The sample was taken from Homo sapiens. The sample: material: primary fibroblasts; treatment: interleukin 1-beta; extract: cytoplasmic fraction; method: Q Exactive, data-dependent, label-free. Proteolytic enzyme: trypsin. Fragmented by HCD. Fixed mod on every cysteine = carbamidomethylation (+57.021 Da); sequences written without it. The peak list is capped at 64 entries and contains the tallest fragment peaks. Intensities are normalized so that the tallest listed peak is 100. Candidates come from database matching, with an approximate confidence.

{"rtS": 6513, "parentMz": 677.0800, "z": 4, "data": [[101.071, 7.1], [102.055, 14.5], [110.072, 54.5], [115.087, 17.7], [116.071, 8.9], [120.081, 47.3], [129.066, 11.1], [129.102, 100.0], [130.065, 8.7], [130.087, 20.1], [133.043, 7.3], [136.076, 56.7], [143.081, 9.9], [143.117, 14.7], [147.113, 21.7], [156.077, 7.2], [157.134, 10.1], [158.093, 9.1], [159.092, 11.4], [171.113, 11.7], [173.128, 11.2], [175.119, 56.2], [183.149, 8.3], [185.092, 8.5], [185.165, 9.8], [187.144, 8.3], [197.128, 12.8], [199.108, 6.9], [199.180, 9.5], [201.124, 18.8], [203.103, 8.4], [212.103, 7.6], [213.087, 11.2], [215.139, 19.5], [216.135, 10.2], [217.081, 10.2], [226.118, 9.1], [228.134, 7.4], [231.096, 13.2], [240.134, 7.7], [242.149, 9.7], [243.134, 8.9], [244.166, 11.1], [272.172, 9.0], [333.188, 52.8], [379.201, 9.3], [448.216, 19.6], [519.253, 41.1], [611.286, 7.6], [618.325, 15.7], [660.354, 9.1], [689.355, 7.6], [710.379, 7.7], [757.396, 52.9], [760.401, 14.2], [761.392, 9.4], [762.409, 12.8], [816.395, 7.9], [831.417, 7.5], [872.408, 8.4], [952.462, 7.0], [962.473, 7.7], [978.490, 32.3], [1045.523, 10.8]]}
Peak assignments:
101.07,imm(Q)
102.06,imm(E)
110.07,imm(H)
115.09,a(2)
143.08,b(2)
158.09,y(1)-NH3
175.12,y(1)
216.14,a(3)
226.12,b(3)-H2O
242.15,int AAV
333.19,y(3)
448.22,y(4)
519.25,y(5)
618.33,y(6)
689.36,y(7)
760.40,y(8)
816.40,b(8)
831.42,y(9)
872.41,b(16)²⁺
962.47,y(10)
Top candidate: AATEVSKELSESQVHM[Oxidation]MAAAVADGTR, probability 0.85; alternatively none of these, probability 0.15
Modifications: oxidation on M16 | Elemental formula: C110H185N33O42S2 | Theoretical neutral mass: 2704.2796 Da | Precursor error: +4.2 ppm | Backbone bonds with an ion: 11 of 25 | Protein's organism: Homo sapiens